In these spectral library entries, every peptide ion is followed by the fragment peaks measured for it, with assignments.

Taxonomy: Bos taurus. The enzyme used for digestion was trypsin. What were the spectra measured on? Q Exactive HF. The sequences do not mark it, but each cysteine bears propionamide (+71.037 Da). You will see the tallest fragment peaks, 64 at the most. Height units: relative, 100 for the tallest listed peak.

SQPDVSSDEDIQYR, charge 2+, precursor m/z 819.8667
115.53 | 14
119.80 | 17
135.30 | 16
139.99 | 18
155.08 | 15
175.12 | 17 = y1
181.06 | 19
199.07 | 17 = b2-NH3
213.09 | 79 = PD internal
216.10 | 70 = b2
303.55 | 22
303.58 | 19
312.16 | 39 = PDV internal
340.44 | 17
446.94 | 18
451.13 | 18
512.31 | 18
579.32 | 19 = y4
694.34 | 22
712.32 | 72 = y12 2+
720.51 | 18
938.43 | 27 = y7
1025.44 | 34 = y8
1038.50 | 30
1093.42 | 18
1112.49 | 100 = y9
1212.56 | 19
1352.94 | 17
1423.64 | 60 = y12
1424.62 | 49
Match confidence: confident

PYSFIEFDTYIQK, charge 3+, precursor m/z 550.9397
120.08 | 100 = Imm-F
129.22 | 12
130.09 | 14 = y1-NH3
132.99 | 11
136.08 | 16 = Imm-Y
147.11 | 27 = y1
195.05 | 10
233.13 | 17 = a2
235.11 | 14 = SF internal
242.15 | 12 = IQ internal
258.14 | 17 = y2-NH3
261.12 | 17 = b2
275.17 | 21 = y2
303.58 | 20
348.15 | 25 = b3
388.26 | 17 = y3
459.65 | 12
477.21 | 31 = b4-H2O
495.23 | 27 = b4
580.31 | 16
631.42 | 14
652.36 | 17 = y5
767.39 | 34 = y6
914.45 | 21 = y7
Match confidence: confident

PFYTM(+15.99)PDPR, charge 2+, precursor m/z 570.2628
84.08 | 9
86.10 | 50
88.31 | 3
102.06 | 4
110.07 | 5
120.08 | 7 = Imm-F
129.10 | 18
136.08 | 5 = Imm-Y
147.11 | 8
156.08 | 21
173.09 | 4
175.12 | 9 = y1
185.09 | 3
185.16 | 4
188.71 | 3
212.96 | 6
217.13 | 20 = a2
220.61 | 3
223.11 | 4
226.12 | 4
227.11 | 7
242.15 | 7
244.17 | 10
245.13 | 16 = b2
254.16 | 3 = y2-H2O
272.17 | 100 = y2
273.30 | 4
303.56 | 4
456.05 | 3
656.28 | 5 = b5
732.32 | 5
831.40 | 6 = y7-CH4SO
868.35 | 5 = b7
895.40 | 5 = y7
Match confidence: confident

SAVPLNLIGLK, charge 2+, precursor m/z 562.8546
84.04 | 2
84.08 | 3 = Imm-K-NH3
86.10 | 14 = Imm-L/I
96.39 | 3
96.50 | 2
102.06 | 2
108.57 | 1
110.07 | 2
120.08 | 10
129.10 | 5 = y1-H2O
130.09 | 3 = y1-NH3
131.08 | 17 = a2
136.08 | 2
143.12 | 4 = AV-CO internal
147.11 | 7 = y1
159.06 | 2
159.08 | 66 = b2
159.09 | 2
169.13 | 2
171.11 | 1 = AV internal
175.12 | 2
183.15 | 19 = PL-CO internal
201.12 | 2
211.14 | 10 = PL internal
213.12 | 22
216.88 | 1
219.15 | 2
228.13 | 3 = LN internal
230.15 | 2 = a3
258.14 | 20 = b3
260.19 | 2 = y2
317.22 | 10 = y3
325.19 | 10 = PLN internal
341.22 | 1 = LNL internal
398.24 | 3 = NLIG internal
410.27 | 4
421.24 | 2
426.27 | 2
430.30 | 7 = y4
434.29 | 100 = y8 2+
434.36 | 3
438.27 | 15 = PLNL internal
464.22 | 1
483.82 | 6 = y9 2+
523.36 | 2
534.33 | 2
543.39 | 5 = y5
551.35 | 8 = PLNLI internal
591.35 | 5
608.37 | 6 = PLNLIG internal
609.39 | 1
640.40 | 2 = y6-NH3
657.43 | 23 = y6
693.47 | 2
704.43 | 3
721.46 | 4
753.51 | 1
770.51 | 15 = y7
849.56 | 1
850.53 | 2 = y8-NH3
867.56 | 92 = y8
966.63 | 3 = y9
982.95 | 2
1092.31 | 1
Match confidence: confident